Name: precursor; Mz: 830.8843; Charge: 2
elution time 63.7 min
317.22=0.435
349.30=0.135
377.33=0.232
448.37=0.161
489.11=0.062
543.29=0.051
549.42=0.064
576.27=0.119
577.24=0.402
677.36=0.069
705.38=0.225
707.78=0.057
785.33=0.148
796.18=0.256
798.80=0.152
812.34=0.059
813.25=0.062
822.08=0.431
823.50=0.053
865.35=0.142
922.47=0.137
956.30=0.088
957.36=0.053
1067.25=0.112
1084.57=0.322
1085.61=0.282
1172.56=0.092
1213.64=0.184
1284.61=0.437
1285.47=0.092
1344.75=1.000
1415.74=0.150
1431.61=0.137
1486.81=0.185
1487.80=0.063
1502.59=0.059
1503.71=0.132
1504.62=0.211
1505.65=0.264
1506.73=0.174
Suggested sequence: [TMT6plex]-FAEQC[Carbamidomethyl]GYSGDAAR
Est. probability: 99%
Calculated mass: 1659.7514 Da
Error: +1.6 ppm
Bond coverage: 11 of 12
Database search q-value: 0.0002
Source protein: TOG domain-containing protein (PAPYR_3213, A0ABQ8UT97)
Protein positions: 126-138
Residues the ladder does not order: G9-D10
Ions assigned: 317.22 (y3); 349.30 (a1); 377.33 (b1); 448.37 (b2); 489.11 (y5); 549.42 (a3); 576.27 (y6); 577.24 (b3); 677.36 (a4); 705.38 (b4); 796.18 (y8); 822.08 (parent-H2O 2+); 865.35 (b5); 922.47 (b6); 956.30 (y9); 957.36 (y9 iso1); 1084.57 (y10); 1172.56 (b8); 1213.64 (y11); 1284.61 (y12); 1285.47 (y12 iso1); 1344.75 (b10); 1415.74 (b11); 1486.81 (b12); 1487.80 (b12 iso1)

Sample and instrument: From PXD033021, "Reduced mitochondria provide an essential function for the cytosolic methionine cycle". Sample source (organism): Paratrimastix pyriformis. Sample conditions: material: cells; tmt channels: differential centrifugation subcellular fractions (LOPIT). Digestion enzyme: trypsin. Recorded with CID fragmentation (instrument: Orbitrap Fusion). Fragments were measured at unit resolution, so match them within 0.5 m/z.